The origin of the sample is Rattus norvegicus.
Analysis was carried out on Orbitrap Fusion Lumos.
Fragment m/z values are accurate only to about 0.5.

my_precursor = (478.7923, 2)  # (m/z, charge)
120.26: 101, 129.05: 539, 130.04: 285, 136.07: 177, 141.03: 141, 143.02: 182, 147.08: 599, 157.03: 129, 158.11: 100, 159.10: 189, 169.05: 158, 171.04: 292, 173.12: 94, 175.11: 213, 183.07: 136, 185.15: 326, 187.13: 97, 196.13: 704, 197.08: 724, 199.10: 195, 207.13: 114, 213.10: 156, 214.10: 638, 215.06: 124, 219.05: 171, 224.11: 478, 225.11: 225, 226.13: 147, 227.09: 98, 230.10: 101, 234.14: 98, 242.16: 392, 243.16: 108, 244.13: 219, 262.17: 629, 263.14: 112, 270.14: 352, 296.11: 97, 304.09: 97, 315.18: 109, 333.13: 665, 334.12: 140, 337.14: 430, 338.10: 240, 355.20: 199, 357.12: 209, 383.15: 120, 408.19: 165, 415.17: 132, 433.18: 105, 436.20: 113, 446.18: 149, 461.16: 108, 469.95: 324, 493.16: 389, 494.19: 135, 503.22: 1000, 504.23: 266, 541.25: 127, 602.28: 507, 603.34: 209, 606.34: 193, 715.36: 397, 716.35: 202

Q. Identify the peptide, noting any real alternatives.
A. QLLDAK(ac)VK
Certainty: 0.90
Could also be: QLLDAKVK(ac) (0.05)
The site of the modification is ambiguous.

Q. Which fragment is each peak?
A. 129.05 is y1-H2O, 147.08 is y1, 214.10 is a2, 224.11 is b2-H2O, 242.16 is b2, 244.13 is y4^2, 337.14 is b3-H2O, 355.20 is b3, 469.95 is precursor-H2O^2, 541.25 is b5, 602.28 is y5, 603.34 is y5 13C, 715.36 is y6, 716.35 is y6 13C

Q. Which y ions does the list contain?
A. y1, y4, y5 and y6.

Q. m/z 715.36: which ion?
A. m/z 715.36 is labelled y6, which refers to the last 6 residues (LDAKVK), charge 1+.